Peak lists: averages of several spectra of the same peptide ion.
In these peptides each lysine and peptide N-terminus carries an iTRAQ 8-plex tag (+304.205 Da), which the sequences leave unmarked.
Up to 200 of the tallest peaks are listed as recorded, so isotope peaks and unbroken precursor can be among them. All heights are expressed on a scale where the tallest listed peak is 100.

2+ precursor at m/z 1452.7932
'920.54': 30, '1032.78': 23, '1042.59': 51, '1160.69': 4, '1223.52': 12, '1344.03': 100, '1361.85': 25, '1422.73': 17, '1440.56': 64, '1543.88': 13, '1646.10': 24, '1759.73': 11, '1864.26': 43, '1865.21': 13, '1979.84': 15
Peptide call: SSVLIDIKPWDDETDMK - high
Monoisotopic mass: 2903.5718 Da; Matched intensity: 60%; Cleavages seen: 4 of 16; Protein match: Elongation factor 1-delta 1 (At1g30230, P48006); Location: 143-159; Protein's organism: Arabidopsis thaliana
Marked peaks: 1032.78 = b7+ | 1042.59 = y6+ | 1344.03 = y8+ | 1422.73 = y9-H2O+ | 1440.56 = y9+ | 1543.88 = b9-H2O+

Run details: Organism of origin: Arabidopsis thaliana. How were the ions fragmented? By CID. Expect fragment mass errors of up to 0.5 m/z.